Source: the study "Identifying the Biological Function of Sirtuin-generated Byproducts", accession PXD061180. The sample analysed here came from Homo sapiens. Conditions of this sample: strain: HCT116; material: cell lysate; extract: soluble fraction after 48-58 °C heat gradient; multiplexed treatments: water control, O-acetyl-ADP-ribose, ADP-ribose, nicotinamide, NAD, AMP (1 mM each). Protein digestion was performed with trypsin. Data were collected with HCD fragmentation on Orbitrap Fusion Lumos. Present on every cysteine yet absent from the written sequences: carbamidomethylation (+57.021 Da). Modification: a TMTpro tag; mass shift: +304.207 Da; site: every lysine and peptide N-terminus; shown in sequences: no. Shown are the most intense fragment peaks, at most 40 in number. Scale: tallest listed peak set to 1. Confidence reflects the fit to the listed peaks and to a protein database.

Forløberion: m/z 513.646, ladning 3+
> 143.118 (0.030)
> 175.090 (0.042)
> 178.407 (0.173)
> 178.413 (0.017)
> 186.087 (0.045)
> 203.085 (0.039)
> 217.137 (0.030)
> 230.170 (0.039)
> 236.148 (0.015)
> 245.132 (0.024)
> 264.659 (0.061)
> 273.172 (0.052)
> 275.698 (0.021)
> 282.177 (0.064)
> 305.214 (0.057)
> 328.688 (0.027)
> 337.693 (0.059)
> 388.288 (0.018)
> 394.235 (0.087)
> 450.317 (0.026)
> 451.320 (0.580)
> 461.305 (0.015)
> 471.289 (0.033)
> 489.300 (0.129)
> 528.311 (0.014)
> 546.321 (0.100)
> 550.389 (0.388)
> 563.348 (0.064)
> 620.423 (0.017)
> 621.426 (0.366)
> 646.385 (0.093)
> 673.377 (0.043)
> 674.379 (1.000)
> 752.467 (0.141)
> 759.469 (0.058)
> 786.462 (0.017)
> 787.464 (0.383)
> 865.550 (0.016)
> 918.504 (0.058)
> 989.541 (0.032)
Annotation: int. MA-28 175.090, int. GQ 186.087, int. MA 203.085, int. IM-28 217.137, int. IM 245.132, y2(2+) 275.698, tag ion 305.214, y1 451.320, a2 461.305, b2-18 471.289, b2 489.300, b3-18 528.311, b3 546.321, y2 550.389, y3 621.426, a4 646.385, b4 674.379, y4 752.467, a5 759.469, b5 787.464, y5 865.550, b6 918.504, b7 989.541
Hits:
  PSGQIMAVK: very strong, 99%
PTMs: only the fixed ones | Calculated mass: 1537.9147 Da | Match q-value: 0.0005 | Measured neutral mass: 1537.916 Da | Order not shown by the fragments: P1-S2